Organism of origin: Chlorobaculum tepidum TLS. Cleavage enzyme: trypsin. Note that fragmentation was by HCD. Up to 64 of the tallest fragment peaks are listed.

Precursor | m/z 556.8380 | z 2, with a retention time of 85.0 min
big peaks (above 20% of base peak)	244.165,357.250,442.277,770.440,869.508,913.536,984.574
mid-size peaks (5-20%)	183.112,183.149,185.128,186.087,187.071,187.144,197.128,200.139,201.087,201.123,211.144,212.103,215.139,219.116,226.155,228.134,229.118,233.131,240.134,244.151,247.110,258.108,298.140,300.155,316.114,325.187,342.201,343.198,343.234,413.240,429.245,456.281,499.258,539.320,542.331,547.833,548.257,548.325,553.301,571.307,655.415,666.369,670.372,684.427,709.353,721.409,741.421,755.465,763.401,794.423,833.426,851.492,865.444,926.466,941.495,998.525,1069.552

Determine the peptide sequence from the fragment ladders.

Precursor: m/z 556.8380; charge: 2+; neutral mass: 1111.661 Da.

We read the y series from the C-terminus, starting from water plus a proton (19.018):
y2 244.165: +225.147 = a gap that may be K + P (this step gives no order)
y3 343.234: +99.069 = V
y ion 684.427: +341.193 = a gap of unknown composition
y ion 755.465: +71.038 = A
y ion 913.536: +158.071 = a gap that may be A + S, or G + T (this step gives no order)
y ion 984.574: +71.038 = A
From the last y ion to the intact peptide (MH+): 128.09 = K

From a start of one proton (1.007), the b ions read from the N-terminal end:
b2 200.139: +199.132 = a gap that may be A + K (this step gives no order)
b ion 429.245: +229.106 = a gap that may be Q + T (this step gives no order)
b ion 542.331: +113.086 = L/I
b ion 655.415: +113.084 = L/I
b ion 770.440: +115.025 = D
b ion 869.508: +99.068 = V
End of the b ladder to MH+ - H2O: 225.15 = a gap that may be K + P (this step gives no order)

Reading, N- to C-terminus: KA[158.071]ALLDV[225.147] (unresolved stretches are given as masses). L is written for L/I.

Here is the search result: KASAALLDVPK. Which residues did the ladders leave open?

SA accounts for the 158.071 gap (calc. 158.069).
PK accounts for the 225.147 gap (calc. 225.148).
Whole peptide: calculated 1111.660 Da, measured 1111.661.

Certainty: confident
Assigned peaks: 183.112 = b2-NH3, 197.128 = int VP, 200.139 = b2, 201.123 = int LD-CO, 226.155 = y2-H2O, 229.118 = int LD, 244.165 = y2, 342.201 = int LLD, 343.198 = int SAAL, 343.234 = y3, 413.240 = int ALLD, 429.245 = b5, 542.331 = b6, 547.833 = precursor-H2O++, 548.325 = precursor-NH3++, 655.415 = b7, 684.427 = y6, 755.465 = y7, 770.440 = b8, 851.492 = b9-H2O, 869.508 = b9, 913.536 = y9, 984.574 = y10
Likely interfering peptide: IADAEVQFQSHPGIR, charge 3, m/z 556.62; its peaks: 185.128 = b2, 300.155 = b3, 442.277 = y4, 666.369 = y6, 794.423 = y7, 941.495 = y8, 1069.552 = y9